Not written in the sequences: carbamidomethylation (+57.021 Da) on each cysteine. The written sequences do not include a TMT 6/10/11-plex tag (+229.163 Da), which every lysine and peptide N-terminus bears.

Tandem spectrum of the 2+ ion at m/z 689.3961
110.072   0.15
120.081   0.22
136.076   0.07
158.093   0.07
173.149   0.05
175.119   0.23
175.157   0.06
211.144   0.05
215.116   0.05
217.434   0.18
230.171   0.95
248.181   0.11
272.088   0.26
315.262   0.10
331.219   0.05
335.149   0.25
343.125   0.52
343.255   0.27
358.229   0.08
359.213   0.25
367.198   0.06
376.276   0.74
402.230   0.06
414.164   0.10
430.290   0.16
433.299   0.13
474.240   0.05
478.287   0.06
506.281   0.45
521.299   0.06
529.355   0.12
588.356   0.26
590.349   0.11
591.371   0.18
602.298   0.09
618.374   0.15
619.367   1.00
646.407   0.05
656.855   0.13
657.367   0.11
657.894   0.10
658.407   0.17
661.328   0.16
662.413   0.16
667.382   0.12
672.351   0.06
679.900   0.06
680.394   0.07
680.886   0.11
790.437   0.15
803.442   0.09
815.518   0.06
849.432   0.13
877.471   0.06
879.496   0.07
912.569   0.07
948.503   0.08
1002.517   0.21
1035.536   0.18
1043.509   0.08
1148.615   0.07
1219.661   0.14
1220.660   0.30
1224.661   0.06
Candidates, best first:
#1 LSVCTPDK: 90%
Bond coverage: 5 of 7; Observed mass: 1376.778 Da
Assigned peaks:
- 230.171: whole tag
- 376.276: y1
- 343.255: b1
- 588.356: y3
- 1002.517: b7
- 1035.536: y7
- 430.290: b2
- 790.437: b5
- 849.432: y5
- 529.355: b3
- 680.886: prec-NH3^2
- 315.262: a1
- 948.503: y6
- 680.394: prec-H2O^2

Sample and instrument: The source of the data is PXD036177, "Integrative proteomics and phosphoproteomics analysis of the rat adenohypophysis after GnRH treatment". Sample organism: Rattus norvegicus. Sample details: material: adenohypophysis; multiplexed conditions: negative control and GnRH (gonadorelin) treated. Enzyme: trypsin. Spectra were acquired by HCD fragmentation; the instrument was Q Exactive HF.